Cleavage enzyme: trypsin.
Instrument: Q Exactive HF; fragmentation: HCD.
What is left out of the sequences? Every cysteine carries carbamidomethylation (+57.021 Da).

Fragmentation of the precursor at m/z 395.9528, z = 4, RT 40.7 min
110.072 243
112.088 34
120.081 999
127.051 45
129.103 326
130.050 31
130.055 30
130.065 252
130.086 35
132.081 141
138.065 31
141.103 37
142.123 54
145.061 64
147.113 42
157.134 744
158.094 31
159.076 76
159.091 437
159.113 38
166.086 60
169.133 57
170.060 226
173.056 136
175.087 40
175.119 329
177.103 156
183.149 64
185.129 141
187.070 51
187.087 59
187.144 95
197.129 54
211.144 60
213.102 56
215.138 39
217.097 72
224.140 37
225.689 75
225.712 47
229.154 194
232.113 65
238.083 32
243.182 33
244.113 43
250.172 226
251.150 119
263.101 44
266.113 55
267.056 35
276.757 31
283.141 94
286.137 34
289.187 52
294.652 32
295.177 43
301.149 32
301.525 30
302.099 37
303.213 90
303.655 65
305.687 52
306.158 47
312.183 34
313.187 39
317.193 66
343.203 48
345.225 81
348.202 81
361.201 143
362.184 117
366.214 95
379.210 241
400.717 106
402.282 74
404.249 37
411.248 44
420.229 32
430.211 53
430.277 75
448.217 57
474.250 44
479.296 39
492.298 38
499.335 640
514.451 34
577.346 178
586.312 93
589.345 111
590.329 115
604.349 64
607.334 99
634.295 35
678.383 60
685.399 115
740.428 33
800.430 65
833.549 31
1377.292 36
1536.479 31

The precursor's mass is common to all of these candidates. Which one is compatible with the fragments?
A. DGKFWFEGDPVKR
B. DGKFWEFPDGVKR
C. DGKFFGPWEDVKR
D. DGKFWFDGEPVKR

It is D, DGKFWFDGEPVKR.

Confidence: 99%
Peak identities: 112.09 [imm(R-NH3)]; 120.08 [imm(F)]; 145.06 [a2]; 158.09 [y1-NH3]; 159.09 [imm(W)]; 173.06 [b2]; 175.12 [y1]; 250.17 [y4(2+)]; 283.14 [b3-H2O]; 301.15 [b3]; 302.10 [internal DGE]; 303.21 [y2]; 305.69 [y5-H2O(2+)]; 343.20 [y6(2+)]; 400.72 [y7(2+)]; 402.28 [y3]; 430.21 [b4-H2O]; 448.22 [b4]; 474.25 [y8(2+)]; 499.34 [y4]; 634.30 [b5]; 685.40 [y6]; 800.43 [y7]